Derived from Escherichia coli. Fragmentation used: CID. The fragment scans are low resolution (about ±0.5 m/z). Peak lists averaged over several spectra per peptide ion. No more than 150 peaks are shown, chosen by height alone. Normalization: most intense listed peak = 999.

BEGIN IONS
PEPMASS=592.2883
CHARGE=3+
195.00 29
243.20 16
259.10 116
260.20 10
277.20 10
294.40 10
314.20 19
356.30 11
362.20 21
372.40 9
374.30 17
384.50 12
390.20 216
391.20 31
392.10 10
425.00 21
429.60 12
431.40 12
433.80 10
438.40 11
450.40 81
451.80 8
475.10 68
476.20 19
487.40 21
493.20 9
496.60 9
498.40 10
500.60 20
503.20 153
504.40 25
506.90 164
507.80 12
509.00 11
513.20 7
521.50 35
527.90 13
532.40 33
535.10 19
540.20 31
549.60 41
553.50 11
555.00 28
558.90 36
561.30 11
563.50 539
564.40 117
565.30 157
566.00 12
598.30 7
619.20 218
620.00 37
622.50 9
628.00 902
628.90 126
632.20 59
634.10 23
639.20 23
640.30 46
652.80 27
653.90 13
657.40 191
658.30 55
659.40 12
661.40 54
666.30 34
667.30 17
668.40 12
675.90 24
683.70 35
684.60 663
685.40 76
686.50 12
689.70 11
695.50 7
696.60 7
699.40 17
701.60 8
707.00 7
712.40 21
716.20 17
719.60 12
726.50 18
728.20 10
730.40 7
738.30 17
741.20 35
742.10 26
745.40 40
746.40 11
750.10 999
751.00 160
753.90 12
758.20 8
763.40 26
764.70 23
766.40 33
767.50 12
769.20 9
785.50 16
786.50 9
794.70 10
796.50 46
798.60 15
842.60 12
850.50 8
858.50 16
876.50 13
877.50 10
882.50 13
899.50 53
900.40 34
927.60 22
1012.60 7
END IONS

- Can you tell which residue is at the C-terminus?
  Residue: lysine (K).

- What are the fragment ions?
  y(5) = 657.40, y(7) +NQ = 899.50, y(7)(2+) = 450.40, y(8)(2+) +I = 506.90, y(9)(2+) +L = 563.50, y(10)(2+) +E = 628.00, y(11)(2+) +L = 684.60, y(12)(2+) +M = 750.10, b(6) = 763.40, y(5)-NH3 = 640.30, b(2)-H2O = 259.10, b(3)-H2O = 390.20, b(4)-H2O = 503.20, b(5)-H2O = 632.20, b(6)-H2O = 745.40, y(10)-H2O(2+) or y(10)-NH3(2+) = 619.20, b(3)-H2O 13C = 391.20, b(4)-H2O 13C = 504.40, y(5) 13C = 658.30, b(6)-H2O 13C = 746.40, y(7) 13C = 900.40

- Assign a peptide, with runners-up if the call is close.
  EM(ox)MLELINQPEHFK
Certainty: 0.95

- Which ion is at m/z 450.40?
  m/z 450.40: y(7)(2+), the last 7 residues (NQPEHFK), charge 2+.

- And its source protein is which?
  Ribosomal protein uL16 3-hydroxylase (roxA, P27431), residues 252 to 265.

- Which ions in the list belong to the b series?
  b6.

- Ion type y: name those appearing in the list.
  y5, y7, y8, y9, y10, y11 and y12.